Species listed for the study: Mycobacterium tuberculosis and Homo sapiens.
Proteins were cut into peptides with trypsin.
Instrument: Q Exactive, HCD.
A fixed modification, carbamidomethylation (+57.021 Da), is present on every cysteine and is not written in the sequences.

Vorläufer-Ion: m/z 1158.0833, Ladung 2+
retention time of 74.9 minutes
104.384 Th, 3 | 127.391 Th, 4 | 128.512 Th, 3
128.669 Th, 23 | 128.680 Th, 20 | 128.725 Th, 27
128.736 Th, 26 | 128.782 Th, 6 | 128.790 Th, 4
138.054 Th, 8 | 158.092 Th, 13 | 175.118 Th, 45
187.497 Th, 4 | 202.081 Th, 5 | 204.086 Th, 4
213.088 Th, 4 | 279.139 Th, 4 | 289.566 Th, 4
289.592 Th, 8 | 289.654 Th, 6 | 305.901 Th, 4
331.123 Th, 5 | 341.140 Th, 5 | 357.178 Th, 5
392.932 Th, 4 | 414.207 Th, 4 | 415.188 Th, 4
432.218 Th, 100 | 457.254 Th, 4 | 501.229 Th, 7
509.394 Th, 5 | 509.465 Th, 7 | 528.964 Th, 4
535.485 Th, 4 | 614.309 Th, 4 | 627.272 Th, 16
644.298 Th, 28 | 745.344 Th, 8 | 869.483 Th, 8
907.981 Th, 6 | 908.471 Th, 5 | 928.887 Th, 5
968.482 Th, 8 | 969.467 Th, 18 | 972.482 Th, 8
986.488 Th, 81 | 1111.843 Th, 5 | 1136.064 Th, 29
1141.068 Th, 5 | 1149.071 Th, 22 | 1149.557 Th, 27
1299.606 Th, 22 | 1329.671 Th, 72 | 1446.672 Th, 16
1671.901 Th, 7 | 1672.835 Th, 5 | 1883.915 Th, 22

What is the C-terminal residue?
Arginine (R)

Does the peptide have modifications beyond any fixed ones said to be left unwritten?
None to report.

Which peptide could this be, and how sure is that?
AVSNEIVRFPTDQLTPDQER
Posterior probability: 99%
Alternative assignments: -

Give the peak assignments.
* 158.092 = y1-NH3
* 175.118 = y1
* 202.081 = SN internal
* 213.088 = PD internal
* 331.123 = SNE internal
* 414.207 = y3-H2O
* 415.188 = y3-NH3
* 432.218 = y3
* 501.229 = b5
* 614.309 = b6
* 627.272 = y5-NH3
* 644.298 = y5
* 745.344 = y6
* 869.483 = b8
* 907.981 = y15(2+)
* 968.482 = y8-H2O
* 969.467 = y8-NH3
* 972.482 = y16(2+)
* 986.488 = y8
* 1149.071 = precursor-H2O(2+)
* 1149.557 = precursor-NH3(2+)
* 1299.606 = y11
* 1329.671 = b12
* 1446.672 = y12
* 1671.901 = b15
* 1883.915 = b17

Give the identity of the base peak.
Peak m/z 432.218 -> y3: the last 3 residues (QER), charge 1+.

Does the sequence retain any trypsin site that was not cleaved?
Yes; the enzyme missed 1, after R8.